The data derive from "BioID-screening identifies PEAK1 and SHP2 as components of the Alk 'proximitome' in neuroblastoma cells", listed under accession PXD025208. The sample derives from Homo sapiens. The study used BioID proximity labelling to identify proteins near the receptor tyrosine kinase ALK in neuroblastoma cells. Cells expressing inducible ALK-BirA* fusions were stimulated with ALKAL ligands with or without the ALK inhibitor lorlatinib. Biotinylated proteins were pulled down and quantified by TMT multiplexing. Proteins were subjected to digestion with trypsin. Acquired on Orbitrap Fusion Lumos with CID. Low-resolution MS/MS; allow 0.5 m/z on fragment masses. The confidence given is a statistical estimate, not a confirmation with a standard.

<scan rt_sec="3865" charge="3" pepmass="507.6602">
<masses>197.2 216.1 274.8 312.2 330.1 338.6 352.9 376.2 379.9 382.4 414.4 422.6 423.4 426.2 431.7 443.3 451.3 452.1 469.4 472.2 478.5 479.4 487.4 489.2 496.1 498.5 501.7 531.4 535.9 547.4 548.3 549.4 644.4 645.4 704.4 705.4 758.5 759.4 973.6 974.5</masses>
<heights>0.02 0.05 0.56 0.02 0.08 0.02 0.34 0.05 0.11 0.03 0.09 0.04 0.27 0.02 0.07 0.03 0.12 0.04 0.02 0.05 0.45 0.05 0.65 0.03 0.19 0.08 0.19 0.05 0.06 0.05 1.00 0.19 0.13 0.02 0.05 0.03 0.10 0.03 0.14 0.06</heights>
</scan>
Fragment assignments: 451.3 = y1 +K[TMTpro], 548.3 = y2 +P, 274.8 = y2(2+), 338.6 = y3(2+) +Q, 382.4 = y4(2+) +S, 496.1 = y6(2+) +IN, 644.4 = b3 +[TMTpro]-LLI, 758.5 = b4 +N, 379.9 = b4(2+), 423.4 = b5(2+) +S, 973.6 = b6 +Q, 487.4 = b6(2+), 535.9 = b7(2+) +P, 414.4 = b5-H2O(2+), 478.5 = b6-H2O(2+), 501.7 = precursor-H2O(3+), 452.1 = y1 isotope, 549.4 = y2 isotope, 645.4 = b3 isotope, 759.4 = b4 isotope, 974.5 = b6 isotope
Best candidate: [TMTpro]-LLINSQPK[TMTpro] (0.99)
Modified residues: a TMTpro tag on the N-terminus and a TMTpro tag on K8 | Molecular formula: C57[13C]14H123N13[15N]4O18 | Source protein: NOP protein chaperone 1 (NOPCHAP1, Q8N5I9) | Protein's organism: Homo sapiens | Neutral mass: 1519.959 Da | Order not shown by the fragments: L1-L2